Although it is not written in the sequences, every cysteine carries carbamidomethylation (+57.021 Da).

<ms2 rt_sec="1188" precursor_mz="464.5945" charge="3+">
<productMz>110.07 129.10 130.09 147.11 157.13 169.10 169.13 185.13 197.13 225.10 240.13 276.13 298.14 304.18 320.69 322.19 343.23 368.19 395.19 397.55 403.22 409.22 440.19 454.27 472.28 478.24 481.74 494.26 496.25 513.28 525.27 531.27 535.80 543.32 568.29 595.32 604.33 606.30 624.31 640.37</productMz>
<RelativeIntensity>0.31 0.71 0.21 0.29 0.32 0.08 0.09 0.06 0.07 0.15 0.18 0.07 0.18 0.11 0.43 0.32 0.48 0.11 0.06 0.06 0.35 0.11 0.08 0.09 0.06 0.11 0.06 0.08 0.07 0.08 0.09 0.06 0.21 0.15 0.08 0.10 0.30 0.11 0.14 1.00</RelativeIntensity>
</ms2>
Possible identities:
  ALHSSQKPAEPVK: high, 99%
PTMs: none
Molecular formula: C61H102N18O19
Theoretical neutral mass: 1390.7569 Da
Precursor mass error: +3.4 ppm
Protein match: Serine/threonine-protein kinase 25 (STK25, O00506)
Measured neutral mass: 1390.762 Da
Order not shown by the fragments: A1-L2, P11-V12
What each peak is: 110.07 is imm(H); 129.10 is y1-H2O; 130.09 is y1-NH3; 147.11 is y1; 157.13 is a2; 169.10 is int. PA; 169.13 is int. PV-CO; 185.13 is b2; 197.13 is int. PV; 225.10 is int. HS; 298.14 is int. PAE; 304.18 is b3-H2O; 320.69 is y6²⁺; 322.19 is b3; 343.23 is y3; 368.19 is b7-NH3²⁺; 395.19 is int. PAEP; 403.22 is y11³⁺; 409.22 is b4; 440.19 is int. HSSQ; 454.27 is y4-H2O; 472.28 is y4; 478.24 is b5-H2O; 494.26 is int. PAEPV; 496.25 is b5; 525.27 is b10²⁺; 535.80 is y10²⁺; 543.32 is y5; 595.32 is y11-H2O²⁺; 604.33 is y11²⁺; 606.30 is b6-H2O; 624.31 is b6; 640.37 is y6

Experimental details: The sample was sourced from Homo sapiens. For these spectra the fragmentation method was HCD.